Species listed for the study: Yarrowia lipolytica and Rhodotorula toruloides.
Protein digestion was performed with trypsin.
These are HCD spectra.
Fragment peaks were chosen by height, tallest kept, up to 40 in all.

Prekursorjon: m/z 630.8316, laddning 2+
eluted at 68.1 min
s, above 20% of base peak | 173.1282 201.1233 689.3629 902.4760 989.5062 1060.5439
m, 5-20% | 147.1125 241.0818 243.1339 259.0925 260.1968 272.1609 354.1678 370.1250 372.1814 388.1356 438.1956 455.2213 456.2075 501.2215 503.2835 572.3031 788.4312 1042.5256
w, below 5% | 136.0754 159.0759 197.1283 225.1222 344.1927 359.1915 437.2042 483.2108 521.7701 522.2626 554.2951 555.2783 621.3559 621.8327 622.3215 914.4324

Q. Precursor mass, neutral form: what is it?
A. 1259.649 Da, which is the difference m/z − 1.00728 multiplied by 2.

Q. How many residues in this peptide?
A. 11 residues.

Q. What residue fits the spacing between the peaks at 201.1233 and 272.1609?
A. The residue matching the gap of 71.0376 is alanine (A), residue mass 71.0371.

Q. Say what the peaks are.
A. y1 147.1125 | y2 260.1968 | y4 503.2835 | y5 689.3629 | y6 788.4312 | y7 902.4760 | y8 989.5062 | y9 1060.5439 | b2 201.1233 | b3 272.1609 | b4 359.1915 | b6 572.3031 | y9-18 1042.5256 | y9-18^2 521.7701 | y9-17^2 522.2626 | b5-18 455.2213 | b5-17 456.2075 | b6-18 554.2951 | b6-17 555.2783 | a2 173.1282 | prec-18^2 621.8327 | prec-17^2 622.3215 | int AS 159.0759 | int EI-18 225.1222 | int EI 243.1339

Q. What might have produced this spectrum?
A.
1. SLASNVWNEIK, probability 99%

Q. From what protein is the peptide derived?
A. linoleate 8R-lipoxygenase (Rt10032_c10g4167, A0A511KIE4, Rhodotorula toruloides), residues 75 to 85; the same sequence is also encoded elsewhere (other genes: 2).

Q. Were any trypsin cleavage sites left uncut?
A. No missed cleavages.

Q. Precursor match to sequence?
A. The calculated value is m/z 630.8328, and the resulting error is -1.9 ppm.